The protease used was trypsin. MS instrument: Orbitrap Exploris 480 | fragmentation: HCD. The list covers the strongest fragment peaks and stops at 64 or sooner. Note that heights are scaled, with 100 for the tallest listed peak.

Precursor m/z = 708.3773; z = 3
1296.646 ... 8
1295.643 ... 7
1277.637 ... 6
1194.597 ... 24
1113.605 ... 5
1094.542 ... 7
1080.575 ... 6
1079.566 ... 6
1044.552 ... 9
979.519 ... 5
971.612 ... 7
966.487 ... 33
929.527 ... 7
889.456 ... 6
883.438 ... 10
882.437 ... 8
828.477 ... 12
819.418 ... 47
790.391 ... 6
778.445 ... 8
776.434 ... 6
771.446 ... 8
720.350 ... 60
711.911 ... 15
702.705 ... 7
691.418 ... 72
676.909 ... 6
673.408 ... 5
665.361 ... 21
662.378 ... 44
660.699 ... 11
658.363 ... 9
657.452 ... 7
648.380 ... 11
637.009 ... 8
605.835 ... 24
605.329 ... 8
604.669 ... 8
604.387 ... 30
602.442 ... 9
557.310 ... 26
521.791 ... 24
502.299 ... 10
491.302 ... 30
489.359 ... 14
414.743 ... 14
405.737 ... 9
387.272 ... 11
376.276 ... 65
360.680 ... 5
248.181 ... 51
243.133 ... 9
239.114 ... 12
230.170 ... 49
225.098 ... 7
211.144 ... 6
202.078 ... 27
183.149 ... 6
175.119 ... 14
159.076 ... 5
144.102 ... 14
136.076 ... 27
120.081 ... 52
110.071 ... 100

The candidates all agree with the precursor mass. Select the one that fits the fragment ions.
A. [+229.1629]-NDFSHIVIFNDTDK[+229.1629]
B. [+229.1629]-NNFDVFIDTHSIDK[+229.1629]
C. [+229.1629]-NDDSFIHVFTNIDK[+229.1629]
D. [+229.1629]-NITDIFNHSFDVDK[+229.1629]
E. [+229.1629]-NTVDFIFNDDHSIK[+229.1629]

Answer: B ([+229.1629]-NNFDVFIDTHSIDK[+229.1629]).

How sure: 0.99
Annotation:
Imm-H	110.071
Imm-F	120.081
HS internal	225.098
cleaved tag	230.170
TH internal	239.114
y1	376.276
y5-H2O++	405.737
y5++	414.743
y2	491.302
y3	604.387
b3	605.329
y4-H2O	673.408
y4	691.418
p-NH3+++	702.705
b4	720.350
b5	819.418
y5	828.477
y6	929.527
b6	966.487
y7	1044.552
b7	1079.566
b7 13C	1080.575
b8	1194.597
b9-H2O	1277.637
b9	1295.643
b9 13C	1296.646